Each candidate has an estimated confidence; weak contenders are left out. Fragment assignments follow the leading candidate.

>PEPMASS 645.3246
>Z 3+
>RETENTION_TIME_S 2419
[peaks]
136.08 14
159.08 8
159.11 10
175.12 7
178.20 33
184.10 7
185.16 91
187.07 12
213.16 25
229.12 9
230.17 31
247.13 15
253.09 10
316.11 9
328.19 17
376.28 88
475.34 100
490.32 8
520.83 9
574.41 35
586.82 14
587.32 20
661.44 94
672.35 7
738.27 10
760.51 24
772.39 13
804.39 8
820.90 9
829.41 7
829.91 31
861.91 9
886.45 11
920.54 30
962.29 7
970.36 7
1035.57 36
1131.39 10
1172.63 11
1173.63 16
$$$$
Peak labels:
- y_2, 475.34
- y_4, 661.44
- a_2, 185.16
- y_1, 376.28
- y_7, 1035.57
- y_3, 574.41
- tag ion, 230.17
- y_6, 920.54
- b_2, 213.16
- y_5, 760.51
- b_3, 328.19
- y_8 13C, 1173.63
- y_8^2, 586.82
- internal-DA, 187.07
- y_8, 1172.63
- internal-HD, 253.09
- internal-LD, 229.12
- internal-DAE, 316.11
- internal-DA-CO, 159.08
What it could be: {"VLDAESM(+15.99)HDC(+57.02)VSVVK(+229.16)": "high, 99%"}
Modified residues: oxidation on M7, carbamidomethylation on C10 and a TMT 6/10/11-plex tag on K15 | Calculated mass: 1932.9488 Da | Explained intensity: 72% | From protein: E3 ubiquitin-protein ligase HUWE1 (Huwe1, Q7TMY8) | Protein's organism: Mus musculus | Residues whose order the peaks leave open: V1-L2, A4-M7

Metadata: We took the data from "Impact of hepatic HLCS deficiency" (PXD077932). The origin of the sample is Mus musculus. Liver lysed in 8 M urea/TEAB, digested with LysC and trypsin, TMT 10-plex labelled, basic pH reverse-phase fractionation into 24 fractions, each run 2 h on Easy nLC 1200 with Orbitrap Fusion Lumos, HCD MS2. Sample details: run type: fraction series; material: liver; genotype: Hlcs floxed; time: 24 h fasted; tmt mix: eGFP-injected control and iCre-injected Hlcs liver knockout; fraction: 23. Cleavage enzyme: trypsin. The fragmentation method was HCD, and the measurements were made on Orbitrap Fusion Lumos.